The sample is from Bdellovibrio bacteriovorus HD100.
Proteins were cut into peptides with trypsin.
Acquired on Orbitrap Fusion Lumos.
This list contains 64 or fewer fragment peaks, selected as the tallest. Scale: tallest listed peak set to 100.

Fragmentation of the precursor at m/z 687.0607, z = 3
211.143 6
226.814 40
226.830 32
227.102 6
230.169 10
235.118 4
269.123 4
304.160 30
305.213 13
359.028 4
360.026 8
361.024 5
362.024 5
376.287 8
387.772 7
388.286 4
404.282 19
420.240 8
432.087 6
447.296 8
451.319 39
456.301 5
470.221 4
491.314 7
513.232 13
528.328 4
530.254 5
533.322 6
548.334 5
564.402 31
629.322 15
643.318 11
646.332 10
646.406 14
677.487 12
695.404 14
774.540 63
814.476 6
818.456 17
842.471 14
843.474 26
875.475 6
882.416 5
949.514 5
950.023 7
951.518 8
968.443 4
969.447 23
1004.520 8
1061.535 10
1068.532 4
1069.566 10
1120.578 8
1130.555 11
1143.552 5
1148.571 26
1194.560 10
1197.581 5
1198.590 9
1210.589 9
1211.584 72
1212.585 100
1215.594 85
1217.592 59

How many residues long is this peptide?
14 amino acid residues.

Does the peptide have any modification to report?
Yes. Modification(s): a TMTpro tag on the N-terminus and a TMTpro tag on K14.

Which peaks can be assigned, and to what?
451.319 [y1 +K(tmtpro)], 564.402 [y2 +L], 677.487 [y3 +L], 774.540 [y4 +P], 387.772 [y4++], 456.301 [y5++ +H], 528.328 [y7++ +GS], 420.240 [b1 +(tmtpro)-D], 533.322 [b2 +L], 646.406 [b3 +L], 818.456 [b5 +GD], 875.475 [b6 +G], 1004.520 [b7 +E], 1061.535 [b8 +G], 1148.571 [b9 +S], 643.318 [b10++ +H], 1130.555 [b9-H2O], 1120.578 [a9], 305.213 [tag ion]

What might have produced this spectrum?
(tmtpro)-DLLGDGEGSHPLLK(tmtpro)
Conf.: firm, 99%
Other contenders: none found
Looks chimeric with: (tmtpro)-VSGFFPEER [z=2] - 304.160 [y2], 491.314 [b2], 530.254 [y4], 548.334 [b3], 695.404 [b4], 842.471 [b5], 968.443 [y8]